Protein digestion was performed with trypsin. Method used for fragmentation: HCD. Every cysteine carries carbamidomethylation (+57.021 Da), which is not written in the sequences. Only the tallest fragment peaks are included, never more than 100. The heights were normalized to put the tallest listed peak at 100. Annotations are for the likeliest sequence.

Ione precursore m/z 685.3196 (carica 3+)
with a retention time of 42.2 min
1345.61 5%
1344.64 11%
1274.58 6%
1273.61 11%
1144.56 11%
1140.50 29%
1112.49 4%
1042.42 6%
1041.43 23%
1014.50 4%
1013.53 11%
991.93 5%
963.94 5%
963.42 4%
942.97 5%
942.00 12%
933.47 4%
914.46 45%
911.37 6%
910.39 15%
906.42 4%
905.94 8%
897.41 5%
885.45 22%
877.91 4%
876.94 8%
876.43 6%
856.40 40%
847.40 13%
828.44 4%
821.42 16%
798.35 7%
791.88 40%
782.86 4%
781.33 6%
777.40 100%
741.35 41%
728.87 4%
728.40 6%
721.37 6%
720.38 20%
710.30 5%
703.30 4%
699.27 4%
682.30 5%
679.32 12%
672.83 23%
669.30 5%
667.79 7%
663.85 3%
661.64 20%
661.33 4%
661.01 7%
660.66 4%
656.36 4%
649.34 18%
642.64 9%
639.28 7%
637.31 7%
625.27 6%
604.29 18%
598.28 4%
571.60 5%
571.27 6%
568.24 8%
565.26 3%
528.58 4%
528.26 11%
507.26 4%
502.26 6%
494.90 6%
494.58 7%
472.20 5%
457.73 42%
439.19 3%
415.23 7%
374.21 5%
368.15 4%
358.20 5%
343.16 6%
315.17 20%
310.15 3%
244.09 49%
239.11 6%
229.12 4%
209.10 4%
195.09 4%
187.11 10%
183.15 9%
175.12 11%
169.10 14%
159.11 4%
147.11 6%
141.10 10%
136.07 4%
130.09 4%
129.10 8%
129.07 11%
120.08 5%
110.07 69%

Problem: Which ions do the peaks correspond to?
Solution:
175.12: y1+ +R
374.21: y3+ +AQ
649.34: y5+ +FQ
720.38: y6+ +A
777.40: y7+ +G
914.46: y8+ +H
457.73: y8++
1013.53: y9+ +V
507.26: y9++
1144.56: y10+ +M
1273.61: y11+ +E
637.31: y11++
1344.64: y12+ +A
672.83: y12++
741.35: y13++ +H
791.88: y14++ +T
856.40: y15++ +E
905.94: y16++ +V
604.29: y16+++
642.64: y17+++ +D
661.64: y18+++ +G
129.07: b2+ +AG
244.09: b3+ +D
343.16: b4+ +V
472.20: b5+ +E
910.39: b9+
1041.43: b10+ +M
1140.50: b11+ +V
639.28: b12++ +H
667.79: b13++ +G
847.40: y15-H2O++
315.17: a4+
679.32: precursor-H2O+++
195.09: internal HG
209.10: internal HA
229.12: internal VE
239.11: internal TH
310.15: internal THA
368.15: internal ETH
110.07: immonium H
120.08: immonium F

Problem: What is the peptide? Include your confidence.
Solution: AGDVETHAEMVHGAFQAQR
Posterior probability: 99%